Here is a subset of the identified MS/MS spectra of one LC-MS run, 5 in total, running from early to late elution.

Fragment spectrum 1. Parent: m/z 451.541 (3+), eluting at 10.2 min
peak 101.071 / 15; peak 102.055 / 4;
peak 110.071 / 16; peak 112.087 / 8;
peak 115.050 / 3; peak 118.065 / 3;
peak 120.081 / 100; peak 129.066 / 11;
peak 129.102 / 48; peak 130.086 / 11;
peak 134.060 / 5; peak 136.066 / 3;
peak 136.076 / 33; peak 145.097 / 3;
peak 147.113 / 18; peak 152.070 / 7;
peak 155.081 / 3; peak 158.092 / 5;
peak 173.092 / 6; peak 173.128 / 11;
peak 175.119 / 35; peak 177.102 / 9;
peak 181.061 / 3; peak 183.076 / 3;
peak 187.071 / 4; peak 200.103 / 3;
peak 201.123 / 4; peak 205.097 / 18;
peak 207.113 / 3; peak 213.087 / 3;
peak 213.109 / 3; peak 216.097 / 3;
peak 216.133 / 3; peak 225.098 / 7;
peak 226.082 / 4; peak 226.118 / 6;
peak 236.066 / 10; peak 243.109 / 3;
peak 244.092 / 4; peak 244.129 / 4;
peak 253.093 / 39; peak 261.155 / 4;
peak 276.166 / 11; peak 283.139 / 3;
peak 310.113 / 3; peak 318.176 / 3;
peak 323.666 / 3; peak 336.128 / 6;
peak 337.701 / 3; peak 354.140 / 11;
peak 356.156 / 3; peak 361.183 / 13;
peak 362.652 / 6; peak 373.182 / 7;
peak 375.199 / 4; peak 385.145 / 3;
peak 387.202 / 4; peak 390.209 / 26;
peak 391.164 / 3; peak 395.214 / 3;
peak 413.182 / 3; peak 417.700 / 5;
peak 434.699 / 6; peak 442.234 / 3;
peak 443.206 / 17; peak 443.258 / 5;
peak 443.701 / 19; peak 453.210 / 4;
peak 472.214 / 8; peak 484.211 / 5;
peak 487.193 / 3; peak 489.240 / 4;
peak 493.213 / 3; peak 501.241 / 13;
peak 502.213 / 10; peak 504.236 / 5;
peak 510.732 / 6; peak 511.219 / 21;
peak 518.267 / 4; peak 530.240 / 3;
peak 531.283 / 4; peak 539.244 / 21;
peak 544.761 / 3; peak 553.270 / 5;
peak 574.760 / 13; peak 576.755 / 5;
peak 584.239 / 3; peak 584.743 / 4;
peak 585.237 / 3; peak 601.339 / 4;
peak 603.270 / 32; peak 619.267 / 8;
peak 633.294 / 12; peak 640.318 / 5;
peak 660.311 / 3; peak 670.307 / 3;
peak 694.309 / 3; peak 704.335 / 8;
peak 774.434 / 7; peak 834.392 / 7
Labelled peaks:
mz,ion
147.113,y1 +K
261.155,y2 +N
318.176,y3 +G
375.199,y4 +G
504.236,y5 +E
619.267,y6 +D
834.392,y8 +SK
417.700,y8^2+
510.732,y10^2+ +GE
539.244,y11^2+ +G
574.760,y12^2+ +A
603.270,y13^2+ +G
205.097,b2 +FG
129.102,y1-18
130.086,y1-17
244.129,y2-17
530.240,y11-18^2+
177.102,a2
226.082,int(GGE-18)
243.109,int(GAGG)
244.092,int(GGE)
102.055,immonium E
120.081,immonium F
Assignment: FGAGGESKDEGGNK
Confidence: 99%
Mods: none | Bond coverage: 11 of 13 | Order not shown by the fragments: G5-E6, S7-K8
Likely co-fragmented peptide: DHTVSATHGDM[+15.9949]DQNTR/4 at m/z 450.94, with y1 175.119, b2 253.093, y2 276.166, b3 354.140, y3 390.209, b4 453.210, y4 518.267, y5 633.294

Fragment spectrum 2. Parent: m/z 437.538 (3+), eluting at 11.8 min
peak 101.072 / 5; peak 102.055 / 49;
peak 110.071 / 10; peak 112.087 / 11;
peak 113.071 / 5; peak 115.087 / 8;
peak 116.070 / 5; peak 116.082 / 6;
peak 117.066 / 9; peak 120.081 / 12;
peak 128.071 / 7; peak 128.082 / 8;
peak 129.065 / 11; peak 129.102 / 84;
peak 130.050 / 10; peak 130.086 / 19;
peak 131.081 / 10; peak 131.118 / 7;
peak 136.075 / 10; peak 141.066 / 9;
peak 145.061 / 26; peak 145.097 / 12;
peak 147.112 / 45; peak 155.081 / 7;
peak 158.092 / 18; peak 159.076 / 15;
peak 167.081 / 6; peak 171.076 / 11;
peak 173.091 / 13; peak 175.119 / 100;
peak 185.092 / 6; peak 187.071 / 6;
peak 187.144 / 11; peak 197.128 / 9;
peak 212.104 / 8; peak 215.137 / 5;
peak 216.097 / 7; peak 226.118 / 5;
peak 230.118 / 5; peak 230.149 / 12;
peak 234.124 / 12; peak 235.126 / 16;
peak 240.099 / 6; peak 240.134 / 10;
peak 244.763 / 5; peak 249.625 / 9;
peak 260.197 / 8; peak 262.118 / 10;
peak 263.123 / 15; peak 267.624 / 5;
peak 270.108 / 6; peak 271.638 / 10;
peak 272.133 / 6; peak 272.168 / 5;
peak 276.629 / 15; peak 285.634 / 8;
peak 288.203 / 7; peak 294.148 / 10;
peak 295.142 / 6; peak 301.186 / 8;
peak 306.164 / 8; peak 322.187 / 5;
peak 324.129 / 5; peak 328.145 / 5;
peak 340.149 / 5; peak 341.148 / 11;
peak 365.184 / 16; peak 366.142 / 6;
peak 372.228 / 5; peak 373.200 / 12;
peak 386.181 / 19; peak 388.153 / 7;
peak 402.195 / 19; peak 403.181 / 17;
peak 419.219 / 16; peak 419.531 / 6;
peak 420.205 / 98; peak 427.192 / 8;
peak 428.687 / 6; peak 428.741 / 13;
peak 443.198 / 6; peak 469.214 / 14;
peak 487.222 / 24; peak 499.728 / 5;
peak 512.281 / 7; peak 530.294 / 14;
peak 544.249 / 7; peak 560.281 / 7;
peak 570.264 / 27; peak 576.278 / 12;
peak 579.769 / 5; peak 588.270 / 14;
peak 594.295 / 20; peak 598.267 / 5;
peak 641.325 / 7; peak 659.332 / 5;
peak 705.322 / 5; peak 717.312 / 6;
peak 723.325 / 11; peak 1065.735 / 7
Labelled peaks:
mz,ion
147.112,y1 +K
294.148,y2 +M[+15.9949]
365.184,y3 +A
594.295,y6 +GTA
723.325,y7 +E
386.181,b4
487.222,b5 +T
588.270,b6 +T
717.312,b7 +E
129.102,y1-18
130.086,y1-17
230.149,y2-64
301.186,y3-64
530.294,y6-64
576.278,y6-18
659.332,y7-64
705.322,y7-18
469.214,b5-18
570.264,b6-18
285.634,b6-18^2+
560.281,a6
102.055,immonium E
112.087,immonium R-17
Assignment: GRGDTTEGTAAM[+15.9949]K
Confidence: 99%
Mods: oxidation on M12 | Bond coverage: 7 of 12 | Order not shown by the fragments: G1-D4, G8-A10

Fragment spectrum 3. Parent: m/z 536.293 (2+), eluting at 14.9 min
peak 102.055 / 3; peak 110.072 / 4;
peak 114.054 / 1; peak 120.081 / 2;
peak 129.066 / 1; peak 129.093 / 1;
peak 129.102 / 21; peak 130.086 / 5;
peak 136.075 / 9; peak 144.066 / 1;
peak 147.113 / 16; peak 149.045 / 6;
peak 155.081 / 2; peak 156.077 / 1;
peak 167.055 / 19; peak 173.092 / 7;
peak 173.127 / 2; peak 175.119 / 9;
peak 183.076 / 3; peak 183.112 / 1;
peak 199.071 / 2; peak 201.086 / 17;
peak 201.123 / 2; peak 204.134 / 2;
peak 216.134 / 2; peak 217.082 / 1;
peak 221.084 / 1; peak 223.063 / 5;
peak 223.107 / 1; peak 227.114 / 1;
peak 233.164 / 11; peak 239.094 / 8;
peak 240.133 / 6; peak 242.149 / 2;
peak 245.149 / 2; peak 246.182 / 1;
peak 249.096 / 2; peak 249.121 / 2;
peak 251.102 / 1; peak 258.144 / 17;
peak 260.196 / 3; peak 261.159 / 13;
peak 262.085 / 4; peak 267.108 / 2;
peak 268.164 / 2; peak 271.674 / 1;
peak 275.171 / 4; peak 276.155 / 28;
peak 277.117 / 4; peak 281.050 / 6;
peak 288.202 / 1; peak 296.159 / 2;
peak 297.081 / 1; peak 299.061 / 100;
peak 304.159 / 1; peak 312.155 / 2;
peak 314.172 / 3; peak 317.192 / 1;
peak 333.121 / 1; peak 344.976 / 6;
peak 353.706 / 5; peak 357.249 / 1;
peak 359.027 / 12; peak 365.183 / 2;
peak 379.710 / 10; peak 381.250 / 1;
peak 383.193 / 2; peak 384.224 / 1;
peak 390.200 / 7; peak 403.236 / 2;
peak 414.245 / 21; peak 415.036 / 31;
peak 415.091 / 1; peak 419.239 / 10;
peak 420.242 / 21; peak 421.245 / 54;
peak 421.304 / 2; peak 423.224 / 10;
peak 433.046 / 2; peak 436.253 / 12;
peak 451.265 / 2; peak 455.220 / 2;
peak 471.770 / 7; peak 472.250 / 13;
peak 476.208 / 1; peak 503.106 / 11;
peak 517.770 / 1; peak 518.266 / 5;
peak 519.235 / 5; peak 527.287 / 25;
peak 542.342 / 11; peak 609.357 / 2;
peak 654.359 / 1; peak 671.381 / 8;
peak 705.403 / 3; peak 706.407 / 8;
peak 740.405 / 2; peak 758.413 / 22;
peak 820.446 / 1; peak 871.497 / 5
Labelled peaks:
mz,ion
175.119,y1 +R
317.192,y3 +AA
414.245,y4 +P
542.342,y5 +K
271.674,y5^2+
671.381,y6 +E
758.413,y7 +S
379.710,y7^2+
871.497,y8 +L
436.253,y8^2+
471.770,y9^2+ +A
201.086,b2 +EA
314.172,b3 +L
654.359,y6-17
740.405,y7-18
183.076,b2-18
296.159,b3-18
383.193,b4-18
102.055,a1
173.092,a2
527.287,precursor-18^2+
240.133,int(PAA)
Assignment: EALSEKPAAR
Confidence: 99%
Mods: none | Bond coverage: 8 of 9 | Order not shown by the fragments: none

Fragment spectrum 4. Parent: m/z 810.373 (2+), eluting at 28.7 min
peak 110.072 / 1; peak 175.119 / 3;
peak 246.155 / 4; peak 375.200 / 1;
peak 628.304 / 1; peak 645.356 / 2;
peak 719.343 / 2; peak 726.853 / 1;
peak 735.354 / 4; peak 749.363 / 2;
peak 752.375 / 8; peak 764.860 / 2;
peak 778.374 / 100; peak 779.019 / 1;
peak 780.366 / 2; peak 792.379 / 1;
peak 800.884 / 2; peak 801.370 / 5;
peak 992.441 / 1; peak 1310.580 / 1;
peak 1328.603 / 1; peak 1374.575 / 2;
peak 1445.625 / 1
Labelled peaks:
mz,ion
175.119,y1 +R
246.155,y2 +A
375.200,y3 +E
992.441,y9
628.304,b6
1374.575,b13
1445.625,b14 +A
1328.603,y13-64
778.374,precursor-64^2+
801.370,precursor-18^2+
Assignment: ARAEAEAQAAM[+15.9949]EEAR
Confidence: 90%
Mods: oxidation on M11 | Bond coverage: 4 of 14 | Protein match: NAD(P)-binding domain-containing protein (AXG93_960s1210, A0A176VIE5) | Order not shown by the fragments: A1-E6, A7-E12

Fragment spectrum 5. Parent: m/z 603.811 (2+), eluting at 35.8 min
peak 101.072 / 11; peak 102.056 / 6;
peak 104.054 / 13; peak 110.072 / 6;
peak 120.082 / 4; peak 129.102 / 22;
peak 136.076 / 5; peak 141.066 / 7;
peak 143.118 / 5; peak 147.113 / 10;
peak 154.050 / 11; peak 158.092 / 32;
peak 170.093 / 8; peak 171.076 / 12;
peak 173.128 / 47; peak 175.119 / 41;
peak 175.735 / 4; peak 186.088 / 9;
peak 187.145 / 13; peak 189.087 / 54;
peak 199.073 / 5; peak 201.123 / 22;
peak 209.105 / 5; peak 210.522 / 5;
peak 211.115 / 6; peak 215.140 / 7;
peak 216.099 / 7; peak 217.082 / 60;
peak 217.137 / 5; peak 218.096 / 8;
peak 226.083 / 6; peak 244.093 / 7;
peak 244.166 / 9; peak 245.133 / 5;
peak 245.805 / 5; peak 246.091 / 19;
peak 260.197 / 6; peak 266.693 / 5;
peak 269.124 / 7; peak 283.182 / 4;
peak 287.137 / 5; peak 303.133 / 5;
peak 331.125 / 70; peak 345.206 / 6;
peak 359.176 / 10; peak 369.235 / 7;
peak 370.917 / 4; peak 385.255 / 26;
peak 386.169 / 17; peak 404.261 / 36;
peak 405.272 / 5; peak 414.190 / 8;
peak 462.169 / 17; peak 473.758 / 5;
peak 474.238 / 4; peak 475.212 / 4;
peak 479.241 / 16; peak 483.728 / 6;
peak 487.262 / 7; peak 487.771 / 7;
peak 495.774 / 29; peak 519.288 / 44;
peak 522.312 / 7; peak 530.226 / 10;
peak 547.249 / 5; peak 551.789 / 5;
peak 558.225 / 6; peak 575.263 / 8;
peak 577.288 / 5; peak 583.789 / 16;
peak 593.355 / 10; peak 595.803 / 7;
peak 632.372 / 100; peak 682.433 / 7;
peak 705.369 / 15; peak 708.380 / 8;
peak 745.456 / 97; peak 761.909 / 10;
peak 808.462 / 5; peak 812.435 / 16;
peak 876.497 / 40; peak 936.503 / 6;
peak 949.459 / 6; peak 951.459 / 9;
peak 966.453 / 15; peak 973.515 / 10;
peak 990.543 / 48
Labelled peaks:
mz,ion
175.119,y1 +R
404.261,y3 +TK
519.288,y4 +D
632.372,y5 +L
745.456,y6 +L
876.497,y7 +M
990.543,y8 +N
495.774,y8^2+
217.082,b2 +SE
331.125,b3 +N
462.169,b4 +M
158.092,y1-17
973.515,y8-17
487.262,y8-17^2+
199.073,b2-18
558.225,b5-17
189.087,a2
303.133,a3
216.099,int(EN-28)
217.137,int(ML-28)
218.096,int(NM-28)
226.083,int(EN-18)
244.093,int(EN)
245.133,int(ML)
246.091,int(NM)
359.176,int(NML)
102.056,immonium E
104.054,immonium M
Assignment: SENMLLDTKR
Confidence: 99%
Mods: none | Bond coverage: 7 of 9 | Protein match: non-specific serine/threonine protein kinase (AXG93_3444s1000, A0A176VZE2) | Order not shown by the fragments: S1-E2, T8-K9

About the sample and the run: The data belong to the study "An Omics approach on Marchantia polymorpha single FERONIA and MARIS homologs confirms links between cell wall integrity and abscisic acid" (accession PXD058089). This sample is of Marchantia polymorpha origin. Experimental condition: run type: fraction series; material: thallus with rhizoids; pooled conditions: Tak-1, Tak-2, Mpfer-1, Mpmri-1; extract: strong cation exchange fractionation; fraction: SCX fraction 7. Proteins were digested with trypsin. MS/MS on Q Exactive Plus, fragmentation by HCD.